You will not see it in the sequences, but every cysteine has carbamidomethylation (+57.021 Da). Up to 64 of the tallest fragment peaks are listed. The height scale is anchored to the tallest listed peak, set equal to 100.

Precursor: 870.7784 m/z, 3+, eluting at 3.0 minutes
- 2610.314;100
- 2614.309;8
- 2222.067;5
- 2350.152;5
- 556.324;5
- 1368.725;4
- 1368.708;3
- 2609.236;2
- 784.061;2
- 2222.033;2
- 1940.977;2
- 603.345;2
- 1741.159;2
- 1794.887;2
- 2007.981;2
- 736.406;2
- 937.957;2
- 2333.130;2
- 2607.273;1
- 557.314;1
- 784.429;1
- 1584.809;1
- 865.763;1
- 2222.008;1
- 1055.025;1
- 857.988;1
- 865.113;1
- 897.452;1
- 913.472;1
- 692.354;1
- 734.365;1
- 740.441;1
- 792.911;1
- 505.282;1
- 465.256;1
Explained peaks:
736.406: y6
1368.708: y11
897.452: y14++ +YFD
2007.981: y16 +VD
2222.067: y18 +DV
2350.152: y19 +K
784.061: y19+++
603.345: b5
937.957: b15++
2333.130: y19-NH3
865.113: precursor-NH3+++
2610.314: precursor
Top candidate: LFKDVVDYFDEKDLFIFNNTK (probable)
PTMs: none; Calculated mass: 2609.3054 Da; Mass error: +3.1 ppm; Backbone bonds with an ion: 6 of 20; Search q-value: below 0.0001; Source protein: S-adenosylmethionine:tRNA ribosyltransferase-isomerase (queA, A0A3M7LDS9); Position in protein: 42-62; Protein's organism: Chryseobacterium nematophagum

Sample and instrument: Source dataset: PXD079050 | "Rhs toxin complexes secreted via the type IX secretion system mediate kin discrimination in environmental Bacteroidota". The sample derives from Chryseobacterium nematophagum. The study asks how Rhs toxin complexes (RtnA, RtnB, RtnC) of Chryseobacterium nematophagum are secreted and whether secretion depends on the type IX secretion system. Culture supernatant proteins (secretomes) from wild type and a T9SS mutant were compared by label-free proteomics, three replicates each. The peptides result from digestion with trypsin. Instrument: timsTOF HT.